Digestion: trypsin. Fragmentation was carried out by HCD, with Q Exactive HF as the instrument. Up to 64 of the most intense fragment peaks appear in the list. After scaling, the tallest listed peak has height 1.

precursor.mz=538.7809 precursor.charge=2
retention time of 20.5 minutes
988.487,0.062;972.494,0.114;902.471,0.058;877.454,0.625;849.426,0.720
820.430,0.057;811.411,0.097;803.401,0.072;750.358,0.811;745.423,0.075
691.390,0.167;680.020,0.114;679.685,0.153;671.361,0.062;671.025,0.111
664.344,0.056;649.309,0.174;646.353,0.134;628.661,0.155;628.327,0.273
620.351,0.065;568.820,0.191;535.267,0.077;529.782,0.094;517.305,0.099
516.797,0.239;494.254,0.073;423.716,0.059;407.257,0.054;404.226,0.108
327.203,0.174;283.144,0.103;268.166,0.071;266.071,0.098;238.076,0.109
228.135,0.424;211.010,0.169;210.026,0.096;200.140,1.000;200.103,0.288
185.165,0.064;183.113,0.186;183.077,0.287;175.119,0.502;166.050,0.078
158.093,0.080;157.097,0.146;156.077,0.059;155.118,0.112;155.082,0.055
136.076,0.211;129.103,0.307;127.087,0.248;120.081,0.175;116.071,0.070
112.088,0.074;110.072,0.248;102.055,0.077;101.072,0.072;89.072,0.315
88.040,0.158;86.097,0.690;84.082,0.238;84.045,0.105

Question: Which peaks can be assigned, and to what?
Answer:
a2: 200.140
y6: 750.358
y7: 849.426
imm L/I: 86.097
y1: 175.119
b2: 228.135
b3: 327.203
y5: 649.309
y1-NH3: 158.093
y4: 535.267
imm R-NH3: 112.088

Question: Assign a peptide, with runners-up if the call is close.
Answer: NLVTNC[Carbamidomethyl]SLR (99%)

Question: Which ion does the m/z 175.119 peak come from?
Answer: The peak at m/z 175.119 is y1: the last residue (R), charge 1+.

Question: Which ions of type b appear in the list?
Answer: b2 and b3.

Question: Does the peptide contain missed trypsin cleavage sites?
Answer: Count: 0.

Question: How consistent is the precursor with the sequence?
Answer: Expected m/z 538.7795; deviation +2.6 ppm.